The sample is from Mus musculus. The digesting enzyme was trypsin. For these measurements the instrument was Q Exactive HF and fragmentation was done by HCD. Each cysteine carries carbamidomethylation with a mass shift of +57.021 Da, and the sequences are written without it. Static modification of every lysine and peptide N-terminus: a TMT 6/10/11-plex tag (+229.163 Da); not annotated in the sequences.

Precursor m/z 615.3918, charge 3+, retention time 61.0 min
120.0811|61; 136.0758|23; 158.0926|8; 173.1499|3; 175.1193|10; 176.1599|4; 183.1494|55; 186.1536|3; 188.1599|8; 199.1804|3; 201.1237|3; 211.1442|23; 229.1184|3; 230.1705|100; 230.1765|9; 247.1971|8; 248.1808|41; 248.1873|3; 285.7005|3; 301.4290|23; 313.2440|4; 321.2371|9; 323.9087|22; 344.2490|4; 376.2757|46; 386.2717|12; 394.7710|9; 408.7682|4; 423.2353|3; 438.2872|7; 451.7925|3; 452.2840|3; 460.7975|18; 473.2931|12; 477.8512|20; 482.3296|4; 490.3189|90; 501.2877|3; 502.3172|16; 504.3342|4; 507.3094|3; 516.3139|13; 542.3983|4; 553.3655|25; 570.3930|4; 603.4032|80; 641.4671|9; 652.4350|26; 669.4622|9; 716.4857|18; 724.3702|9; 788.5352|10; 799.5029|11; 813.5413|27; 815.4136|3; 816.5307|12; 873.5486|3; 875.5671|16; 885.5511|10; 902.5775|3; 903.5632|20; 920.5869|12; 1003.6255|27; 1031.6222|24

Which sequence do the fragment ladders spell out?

Precursor at m/z 615.3918 and 3+, hence neutral mass 1843.154 Da.

y ladder, starting at 19.018 for water plus a proton, read from the C-terminus:
y1 376.2757: +357.2579 = K(+229.16)
y2 490.3189: +114.0432 = N
y3 603.4032: +113.0843 = L/I
y4 716.4857: +113.0825 = L/I
y5 813.5413: +97.0556 = P
Between the last y ion and the whole peptide (MH+): 1030.62 = an unresolved gap

b series, N-terminal end first, starting from the mass of a proton (1.007):
b1 386.2717: +385.2644 = R with the terminal +229.16
b3 570.3930: +184.1213 = a gap that could be A + L/I
b4 669.4622: +99.0692 = V
b5 816.5307: +147.0685 = F
b6 903.5632: +87.0325 = S
b7 1031.6222: +128.0590 = Q

So far the sequence reads R<gap 184.1213>VFSQPLLNK, with masses in place of the unread parts. Mass does not tell L from I, so L stands for either.

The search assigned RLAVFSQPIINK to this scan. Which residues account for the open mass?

- LA: calculated 184.121, observed 184.1213
Peptide mass: 1843.145 Da (calculated).

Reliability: 0.99
Assigned peaks:
376.2757: y1
490.3189: y2
603.4032: y3
716.4857: y4
813.5413: y5
386.2717: b1
570.3930: b3
285.7005: b3 2+
669.4622: b4
816.5307: b5
408.7682: b5 2+
903.5632: b6
452.2840: b6 2+
1031.6222: b7
516.3139: b7 2+
473.2931: y2-NH3
482.3296: b2-NH3
553.3655: b3-NH3
652.4350: b4-NH3
799.5029: b5-NH3
885.5511: b6-H2O
507.3094: b7-H2O 2+
542.3983: a3
641.4671: a4
788.5352: a5
875.5671: a6
1003.6255: a7
183.1494: internal PI-CO
211.1442: internal PI
120.0811: F immonium
230.1705: tag ion